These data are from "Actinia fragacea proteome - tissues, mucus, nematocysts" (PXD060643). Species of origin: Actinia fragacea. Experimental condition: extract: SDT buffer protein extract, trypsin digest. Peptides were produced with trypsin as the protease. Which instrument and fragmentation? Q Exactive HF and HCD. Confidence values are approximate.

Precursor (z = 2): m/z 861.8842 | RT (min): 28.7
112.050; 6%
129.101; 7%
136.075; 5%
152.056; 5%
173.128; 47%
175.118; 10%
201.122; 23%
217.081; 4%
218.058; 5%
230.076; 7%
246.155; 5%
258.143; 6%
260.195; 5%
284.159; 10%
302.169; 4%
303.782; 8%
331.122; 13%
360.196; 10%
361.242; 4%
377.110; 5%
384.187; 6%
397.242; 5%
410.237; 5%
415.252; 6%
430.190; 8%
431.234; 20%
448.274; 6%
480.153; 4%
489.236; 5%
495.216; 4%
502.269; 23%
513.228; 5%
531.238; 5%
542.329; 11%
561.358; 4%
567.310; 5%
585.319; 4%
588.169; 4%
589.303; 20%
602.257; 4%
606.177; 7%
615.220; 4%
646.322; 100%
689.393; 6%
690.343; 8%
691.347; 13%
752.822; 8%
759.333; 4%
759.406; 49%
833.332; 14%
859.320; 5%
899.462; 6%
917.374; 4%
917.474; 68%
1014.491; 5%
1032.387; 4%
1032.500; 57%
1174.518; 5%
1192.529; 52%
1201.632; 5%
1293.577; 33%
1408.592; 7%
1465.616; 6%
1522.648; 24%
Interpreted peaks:
175.118 y1
246.155 y2
360.196 y3
431.234 y4
502.269 y5
589.303 y6
646.322 y7
759.406 y8
917.474 y10
1032.500 y11
1192.529 y12
1293.577 y13
1408.592 y14
1465.616 y15
1522.648 y16
201.122 b2
258.143 b3
430.190 b5
531.238 b6
899.462 y10-H2O
1014.491 y11-H2O
1174.518 y12-H2O
752.822 y16-H2O(2+)
513.228 b6-H2O
173.128 a2
217.081 int DT
230.076 int GGD
331.122 int GGDT
377.110 int DTC(cam)
Possible peptides:
  SLGGDTC(cam)DGTLGSAANAR, 0.99
Molecular formula: C66H111N23O29S; Precursor error: -5.8 ppm; Matched intensity: 75%; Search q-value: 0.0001; From protein: chitinase (LOC116287430, A0A6P8H3E3); Position in protein: 129-146; Observed mass: 1721.754 Da; Cleavage: one end was not made by the enzyme; Stretches of unproven order: S1-L2, G9-T10